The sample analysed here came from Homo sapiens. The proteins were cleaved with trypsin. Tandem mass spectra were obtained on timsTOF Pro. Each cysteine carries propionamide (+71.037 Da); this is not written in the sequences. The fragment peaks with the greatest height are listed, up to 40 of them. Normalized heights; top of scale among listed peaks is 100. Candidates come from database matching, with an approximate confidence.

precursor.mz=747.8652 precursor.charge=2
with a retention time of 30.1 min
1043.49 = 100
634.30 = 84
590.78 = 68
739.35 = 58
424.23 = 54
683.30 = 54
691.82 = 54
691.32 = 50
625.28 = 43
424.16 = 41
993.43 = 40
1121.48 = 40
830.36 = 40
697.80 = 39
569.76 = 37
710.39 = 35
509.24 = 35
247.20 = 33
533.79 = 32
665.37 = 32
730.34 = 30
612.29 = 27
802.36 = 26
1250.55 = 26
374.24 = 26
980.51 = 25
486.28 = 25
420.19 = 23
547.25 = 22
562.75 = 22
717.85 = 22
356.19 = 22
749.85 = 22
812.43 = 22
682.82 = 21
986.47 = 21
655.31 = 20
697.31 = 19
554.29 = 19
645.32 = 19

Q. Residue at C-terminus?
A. Residue: lysine (K).

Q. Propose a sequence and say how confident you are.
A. LNSHGCFYQQVK (99%)

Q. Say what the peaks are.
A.
y3	374.24
y5	665.37
y6	812.43
y7	986.47
y8	1043.49
y9++	590.78
y10++	634.30
y11++	691.32
b5	509.24
b6	683.30
b7	830.36
b8	993.43
b9	1121.48
b10++	625.28
y10-NH3	1250.55
y11-NH3++	682.82
a7	802.36
precursor-NH3++	739.35
internal QQV	356.19
internal YQQ	420.19
y11++ 13C	691.82

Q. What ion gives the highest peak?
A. For m/z 1043.49, the assignment is y8: the last 8 residues (GCFYQQVK), charge 1+.

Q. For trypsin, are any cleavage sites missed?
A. Zero.